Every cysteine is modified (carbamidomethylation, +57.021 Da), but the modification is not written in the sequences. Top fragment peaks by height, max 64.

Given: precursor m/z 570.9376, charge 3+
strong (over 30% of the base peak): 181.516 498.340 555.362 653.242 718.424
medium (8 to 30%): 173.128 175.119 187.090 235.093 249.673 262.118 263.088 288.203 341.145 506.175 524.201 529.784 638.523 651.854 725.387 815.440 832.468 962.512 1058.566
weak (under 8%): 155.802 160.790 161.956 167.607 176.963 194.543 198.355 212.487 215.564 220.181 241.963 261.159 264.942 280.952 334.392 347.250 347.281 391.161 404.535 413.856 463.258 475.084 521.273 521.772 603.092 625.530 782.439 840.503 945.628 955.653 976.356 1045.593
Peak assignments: y(1)+ +R = 175.12; y(2)+ +I = 288.20; y(4)+ +PL = 498.34; y(4)++ = 249.67; y(5)+ +G = 555.36; y(6)+ +Y = 718.42; y(7)+ +N = 832.47; y(9)+ +PE = 1058.57; y(9)++ = 529.78; b(2)+ +MM = 263.09; b(4)+ +FN = 524.20; b(5)+ +E = 653.24; y(7)-NH3+ = 815.44; y(9)-NH3++ = 521.27; b(8)-NH3+ = 976.36; a(2)+ = 235.09; FN internal = 262.12; NEP internal = 341.15; FNE internal = 391.16; y(9)-NH3++ isotope = 521.77
Putative peptide: MMFNEPENYGPLIR
Posterior probability: 99%
Alternatives: none found
Formula: C76H115N19O22S2; Calculated mass: 1709.7905 Da; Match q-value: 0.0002; Measured neutral mass: 1709.791 Da; Order taken from the database: F3-N4, P6-E7, P11-L12

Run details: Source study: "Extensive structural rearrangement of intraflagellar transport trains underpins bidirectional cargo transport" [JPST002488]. Biological source: Chlamydomonas reinhardtii. Recorded for this sample: strain: CC-4422 (dhc1b-3, mt+); genotype: dhc1b-3 temperature-sensitive dynein-2 heavy chain mutant; material: cilia; treatment: 34 °C for 10 hours, in situ DSSO cross-linking; medium: Tris-acetate-phosphate (TAP); extract: DSSO cross-linked peptides, size exclusion chromatography fraction; fraction: SEC C4. For digestion, trypsin was used. Acquisition was done on Orbitrap Eclipse.